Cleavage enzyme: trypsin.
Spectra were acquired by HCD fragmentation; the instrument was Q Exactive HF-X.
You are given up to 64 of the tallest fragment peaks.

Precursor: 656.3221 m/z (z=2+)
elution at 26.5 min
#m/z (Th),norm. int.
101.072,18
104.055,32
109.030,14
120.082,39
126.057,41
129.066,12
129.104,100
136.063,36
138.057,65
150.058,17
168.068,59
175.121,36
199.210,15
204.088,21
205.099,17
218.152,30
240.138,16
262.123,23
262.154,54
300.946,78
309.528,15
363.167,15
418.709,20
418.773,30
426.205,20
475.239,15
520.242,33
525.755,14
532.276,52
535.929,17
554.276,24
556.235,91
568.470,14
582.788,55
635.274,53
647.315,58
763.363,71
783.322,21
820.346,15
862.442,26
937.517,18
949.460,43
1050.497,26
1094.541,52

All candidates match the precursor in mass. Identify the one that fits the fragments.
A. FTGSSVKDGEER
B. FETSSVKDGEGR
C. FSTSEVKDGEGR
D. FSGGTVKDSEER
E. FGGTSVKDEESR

Answer: E, FGGTSVKDEESR.

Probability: 99%
Fragment ions: y6 763.363; parent-H2O 2+ 647.315; y11 2+ 582.788; y2 262.154; y5 635.274; y8 949.460; F immonium 120.082; y1 175.121; y4 520.242; y7 862.442; y9 1050.497; y10 2+ 554.276; b3 262.123; b2 205.099; b4 363.167; y8 2+ 475.239; y9 2+ 525.755